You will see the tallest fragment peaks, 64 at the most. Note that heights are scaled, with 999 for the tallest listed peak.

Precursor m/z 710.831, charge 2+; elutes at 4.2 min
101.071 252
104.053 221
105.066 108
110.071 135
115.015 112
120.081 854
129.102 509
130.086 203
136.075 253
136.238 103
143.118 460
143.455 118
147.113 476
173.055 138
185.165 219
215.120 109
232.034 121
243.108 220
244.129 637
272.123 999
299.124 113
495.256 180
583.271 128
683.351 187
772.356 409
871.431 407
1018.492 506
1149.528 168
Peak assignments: 104.053 is immonium M; 120.081 is immonium F; 129.102 is y1-18; 130.086 is y1-17; 136.075 is immonium Y; 147.113 is y1; 173.055 is b2; 244.129 is a3; 272.123 is b3; 495.256 is y4; 772.356 is y6; 871.431 is y7; 1018.492 is y8; 1149.528 is y9
Rank 1: DGVMFVNYSNFK
P(correct): 99%
Modifications: none
Molecular formula: C65H93N15O19S
Monoisotopic mass: 1419.6493 Da
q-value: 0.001
Precursor neutral mass: 1419.647 Da
Order taken from the database: D1-G2, N7-Y8, S9-F11

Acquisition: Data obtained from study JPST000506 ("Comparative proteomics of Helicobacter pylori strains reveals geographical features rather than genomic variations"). Conditions of this sample: organism: Helicobacter pylori. Enzymatic digestion was performed using trypsin.